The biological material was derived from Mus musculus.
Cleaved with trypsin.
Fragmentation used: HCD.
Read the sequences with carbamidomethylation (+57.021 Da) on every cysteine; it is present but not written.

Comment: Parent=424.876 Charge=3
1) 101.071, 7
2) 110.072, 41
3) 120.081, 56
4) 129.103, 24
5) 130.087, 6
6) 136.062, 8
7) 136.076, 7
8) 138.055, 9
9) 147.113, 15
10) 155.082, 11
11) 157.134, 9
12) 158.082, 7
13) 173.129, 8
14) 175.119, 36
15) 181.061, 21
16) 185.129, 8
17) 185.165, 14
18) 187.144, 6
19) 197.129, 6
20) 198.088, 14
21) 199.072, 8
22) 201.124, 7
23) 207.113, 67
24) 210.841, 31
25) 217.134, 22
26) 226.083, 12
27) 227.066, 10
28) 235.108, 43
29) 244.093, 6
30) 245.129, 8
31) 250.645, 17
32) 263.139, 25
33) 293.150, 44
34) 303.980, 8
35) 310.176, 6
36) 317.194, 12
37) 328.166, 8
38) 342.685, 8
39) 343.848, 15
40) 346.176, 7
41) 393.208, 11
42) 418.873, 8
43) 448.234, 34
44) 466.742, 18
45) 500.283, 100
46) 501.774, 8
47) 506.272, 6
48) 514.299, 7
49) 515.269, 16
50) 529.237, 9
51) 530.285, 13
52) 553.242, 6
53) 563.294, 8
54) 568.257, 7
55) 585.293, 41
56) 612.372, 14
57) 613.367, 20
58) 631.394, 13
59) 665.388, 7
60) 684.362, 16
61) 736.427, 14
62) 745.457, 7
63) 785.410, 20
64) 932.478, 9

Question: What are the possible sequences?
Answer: QDPFTVHMAAR (secure)

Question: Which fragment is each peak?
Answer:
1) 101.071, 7 a1
2) 110.072, 41 H immonium
3) 120.081, 56 F immonium
4) 129.103, 24 none
5) 130.087, 6 none
6) 136.062, 8 none
7) 136.076, 7 none
8) 138.055, 9 none
9) 147.113, 15 none
10) 155.082, 11 none
11) 157.134, 9 none
12) 158.082, 7 none
13) 173.129, 8 none
14) 175.119, 36 y1
15) 181.061, 21 none
16) 185.129, 8 none
17) 185.165, 14 none
18) 187.144, 6 none
19) 197.129, 6 none
20) 198.088, 14 none
21) 199.072, 8 none
22) 201.124, 7 none
23) 207.113, 67 none
24) 210.841, 31 none
25) 217.134, 22 none
26) 226.083, 12 b2-H2O
27) 227.066, 10 b2-NH3
28) 235.108, 43 none
29) 244.093, 6 b2
30) 245.129, 8 none
31) 250.645, 17 none
32) 263.139, 25 none
33) 293.150, 44 y5²⁺
34) 303.980, 8 none
35) 310.176, 6 none
36) 317.194, 12 y3
37) 328.166, 8 internal PFT-H2O
38) 342.685, 8 y6²⁺
39) 343.848, 15 y9³⁺
40) 346.176, 7 internal PFT
41) 393.208, 11 y7²⁺
42) 418.873, 8 precursor-H2O³⁺
43) 448.234, 34 y4
44) 466.742, 18 y8²⁺
45) 500.283, 100 none
46) 501.774, 8 none
47) 506.272, 6 none
48) 514.299, 7 none
49) 515.269, 16 y9²⁺
50) 529.237, 9 none
51) 530.285, 13 none
52) 553.242, 6 none
53) 563.294, 8 none
54) 568.257, 7 none
55) 585.293, 41 y5
56) 612.372, 14 none
57) 613.367, 20 none
58) 631.394, 13 none
59) 665.388, 7 none
60) 684.362, 16 y6
61) 736.427, 14 none
62) 745.457, 7 none
63) 785.410, 20 y7
64) 932.478, 9 y8